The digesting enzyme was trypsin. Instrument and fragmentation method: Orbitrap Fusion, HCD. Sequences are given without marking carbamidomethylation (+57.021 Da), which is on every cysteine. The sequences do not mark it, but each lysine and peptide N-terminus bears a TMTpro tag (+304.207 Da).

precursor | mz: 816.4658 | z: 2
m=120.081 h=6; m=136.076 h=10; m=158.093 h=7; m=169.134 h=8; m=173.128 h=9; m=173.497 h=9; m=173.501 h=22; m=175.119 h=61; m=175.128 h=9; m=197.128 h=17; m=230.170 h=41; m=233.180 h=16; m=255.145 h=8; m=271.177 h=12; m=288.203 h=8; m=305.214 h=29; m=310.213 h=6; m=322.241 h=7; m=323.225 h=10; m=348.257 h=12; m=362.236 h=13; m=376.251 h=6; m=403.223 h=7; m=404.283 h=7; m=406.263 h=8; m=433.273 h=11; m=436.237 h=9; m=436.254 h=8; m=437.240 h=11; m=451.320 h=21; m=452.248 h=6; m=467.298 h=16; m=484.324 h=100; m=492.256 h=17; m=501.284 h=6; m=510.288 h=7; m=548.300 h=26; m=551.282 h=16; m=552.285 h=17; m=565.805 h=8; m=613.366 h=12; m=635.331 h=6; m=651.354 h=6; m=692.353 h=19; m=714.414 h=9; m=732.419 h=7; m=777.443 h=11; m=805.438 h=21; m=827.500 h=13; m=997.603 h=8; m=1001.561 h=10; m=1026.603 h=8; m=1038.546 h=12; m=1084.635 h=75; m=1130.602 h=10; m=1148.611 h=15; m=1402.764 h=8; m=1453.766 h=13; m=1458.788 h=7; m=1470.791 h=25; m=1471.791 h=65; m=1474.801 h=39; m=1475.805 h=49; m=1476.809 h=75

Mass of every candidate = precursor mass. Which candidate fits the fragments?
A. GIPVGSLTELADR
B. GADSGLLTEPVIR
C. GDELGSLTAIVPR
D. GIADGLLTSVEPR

Option B, GADSGLLTEPVIR. b and y ions matched in the spectrum: 2 for A, 15 for B, 4 for C and 2 for D.

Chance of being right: 99%
Fragment ions: 158.09: y1-NH3 | 175.12: y1 | 271.18: y2-NH3 | 288.20: y2 | 305.21: tag ion | 310.21: internal-PVI | 362.24: b1 | 433.27: b2 | 467.30: y4-NH3 | 484.32: y4 | 548.30: b3 | 613.37: y5 | 635.33: b4 | 692.35: b5 | 714.41: y6 | 777.44: a6 | 805.44: b6 | 827.50: y7 | 997.60: y9 | 1001.56: b8-H2O | 1084.64: y10 | 1130.60: b9-H2O | 1148.61: b9